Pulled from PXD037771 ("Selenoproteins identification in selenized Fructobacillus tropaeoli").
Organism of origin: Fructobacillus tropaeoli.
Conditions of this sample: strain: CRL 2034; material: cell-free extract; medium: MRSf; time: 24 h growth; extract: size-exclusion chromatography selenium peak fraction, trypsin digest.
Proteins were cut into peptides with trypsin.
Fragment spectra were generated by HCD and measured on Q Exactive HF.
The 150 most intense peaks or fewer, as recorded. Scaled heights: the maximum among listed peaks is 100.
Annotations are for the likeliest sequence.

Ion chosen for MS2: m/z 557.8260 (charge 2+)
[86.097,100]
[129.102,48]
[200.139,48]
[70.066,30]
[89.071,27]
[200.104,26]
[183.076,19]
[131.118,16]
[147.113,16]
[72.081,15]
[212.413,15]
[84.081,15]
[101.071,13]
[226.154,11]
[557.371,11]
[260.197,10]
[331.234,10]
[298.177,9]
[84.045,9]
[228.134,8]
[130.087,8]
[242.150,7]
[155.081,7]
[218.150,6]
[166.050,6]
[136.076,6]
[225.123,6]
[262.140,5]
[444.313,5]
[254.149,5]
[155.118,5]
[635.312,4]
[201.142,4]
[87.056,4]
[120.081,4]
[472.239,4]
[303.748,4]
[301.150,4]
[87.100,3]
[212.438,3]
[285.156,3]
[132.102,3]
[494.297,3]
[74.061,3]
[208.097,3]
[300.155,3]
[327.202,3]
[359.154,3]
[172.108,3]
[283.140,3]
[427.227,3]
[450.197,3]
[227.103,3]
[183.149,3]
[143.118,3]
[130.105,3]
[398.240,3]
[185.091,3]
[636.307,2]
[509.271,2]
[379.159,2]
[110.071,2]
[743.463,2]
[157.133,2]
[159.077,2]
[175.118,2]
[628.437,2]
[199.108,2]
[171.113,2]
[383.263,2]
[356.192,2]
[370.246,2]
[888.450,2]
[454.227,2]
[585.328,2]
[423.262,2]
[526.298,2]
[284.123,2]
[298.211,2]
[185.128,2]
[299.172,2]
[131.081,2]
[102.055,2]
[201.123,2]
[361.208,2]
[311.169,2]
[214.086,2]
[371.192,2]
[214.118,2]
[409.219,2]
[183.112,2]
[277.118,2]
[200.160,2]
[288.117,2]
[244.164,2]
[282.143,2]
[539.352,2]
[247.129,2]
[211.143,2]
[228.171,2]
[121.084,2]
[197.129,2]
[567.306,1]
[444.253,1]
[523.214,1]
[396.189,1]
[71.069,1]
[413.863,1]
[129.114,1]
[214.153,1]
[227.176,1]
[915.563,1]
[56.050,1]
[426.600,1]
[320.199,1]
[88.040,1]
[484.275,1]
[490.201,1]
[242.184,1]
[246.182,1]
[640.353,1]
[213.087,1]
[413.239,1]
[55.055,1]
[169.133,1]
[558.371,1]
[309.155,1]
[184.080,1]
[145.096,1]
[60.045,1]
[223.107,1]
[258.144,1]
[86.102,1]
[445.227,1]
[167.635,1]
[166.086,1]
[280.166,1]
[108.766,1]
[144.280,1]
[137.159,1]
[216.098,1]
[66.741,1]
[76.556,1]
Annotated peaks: 74.061 = Imm-T, 84.045 = Imm-Q-NH3, 84.081 = Imm-K-NH3, 86.097 = Imm-L/I, 87.100 = Imm-L/I isotope, 88.040 = Imm-D, 101.071 = Imm-Q, 129.102 = y1-H2O, 130.087 = y1-NH3, 130.105 = y1-H2O isotope, 147.113 = y1, 172.108 = a2, 183.076 = b2-NH3, 184.080 = b2-NH3 isotope, 200.104 = b2, 200.139 = y2-H2O, 201.123 = y2-NH3, 201.142 = y2-H2O isotope, 218.150 = y2, 283.140 = b3-H2O, 284.123 = b3-NH3, 288.117 = internal TAD, 298.211 = internal AII, 300.155 = internal DAI, 301.150 = b3, 331.234 = y3, 359.154 = internal TADA, 371.192 = internal ADAI, 413.239 = internal DAII, 444.313 = y4, 628.437 = y6, 743.463 = y7, 915.563 = y9
Sequence: AQTADAIILAK
Chance of being right: 99%
Precursor mass error: -1.7 ppm | Intensity explained: 49% | From protein: DUF1542 domain-containing protein (FTRO_0010680, A0A3F3GW66) | Protein positions: 376-386 | Taxon: Fructobacillus tropaeoli | Stretches of unproven order: A1-Q2, A6-I7